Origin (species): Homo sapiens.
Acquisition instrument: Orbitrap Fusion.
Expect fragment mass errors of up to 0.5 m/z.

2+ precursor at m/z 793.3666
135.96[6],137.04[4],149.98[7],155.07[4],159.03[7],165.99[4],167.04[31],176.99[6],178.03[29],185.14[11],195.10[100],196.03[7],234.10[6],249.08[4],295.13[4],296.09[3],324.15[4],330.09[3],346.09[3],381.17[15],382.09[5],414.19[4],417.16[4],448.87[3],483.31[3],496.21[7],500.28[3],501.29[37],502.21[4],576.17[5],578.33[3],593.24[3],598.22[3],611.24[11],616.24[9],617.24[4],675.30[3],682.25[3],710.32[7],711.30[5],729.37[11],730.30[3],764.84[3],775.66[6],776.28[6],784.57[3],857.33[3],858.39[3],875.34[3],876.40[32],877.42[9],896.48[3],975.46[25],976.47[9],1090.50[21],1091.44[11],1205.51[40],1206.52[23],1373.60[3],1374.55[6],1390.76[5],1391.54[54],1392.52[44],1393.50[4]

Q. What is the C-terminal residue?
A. Arginine (R).

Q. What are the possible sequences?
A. GHWDDVFLDSTQR(+10.01), firm

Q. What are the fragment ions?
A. immonium W at 159.03; a(2) at 167.04; b(2)-18 at 176.99; b(2)-17 at 178.03; y(1) at 185.14; b(2) at 195.10; y(2)-18 at 295.13; b(3) at 381.17; b(3)+i at 382.09; y(3) at 414.19; y(4)-18 at 483.31; b(4) at 496.21; y(4) at 501.29; y(4)+i at 502.21; b(5)-18 at 593.24; y(5)-18 at 598.22; b(5) at 611.24; y(5) at 616.24; y(5)+i at 617.24; a(6) at 682.25; b(6) at 710.32; y(6) at 729.37; y(6)+i at 730.30; y(12)^2 at 764.84; b(7) at 857.33; y(7) at 876.40; y(7)+i at 877.42; y(8) at 975.46; y(8)+i at 976.47; y(9) at 1090.50; y(9)+i at 1091.44; y(10) at 1205.51; y(10)+i at 1206.52; y(11)-17 at 1374.55; y(11) at 1391.54; y(11)+i at 1392.52

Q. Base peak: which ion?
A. m/z 195.10 = b(2); the first 2 residues (GH), charge 1+.

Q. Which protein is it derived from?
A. RNA polymerase II-associated protein 3 (RPAP3, Q9H6T3), residues 401 to 413.

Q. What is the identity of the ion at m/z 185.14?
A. The identity of the m/z 185.14 peak is y(1): the last residue (R), charge 1+.

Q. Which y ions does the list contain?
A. y1, y3, y4, y5, y6, y7, y8, y9, y10, y11 and y12.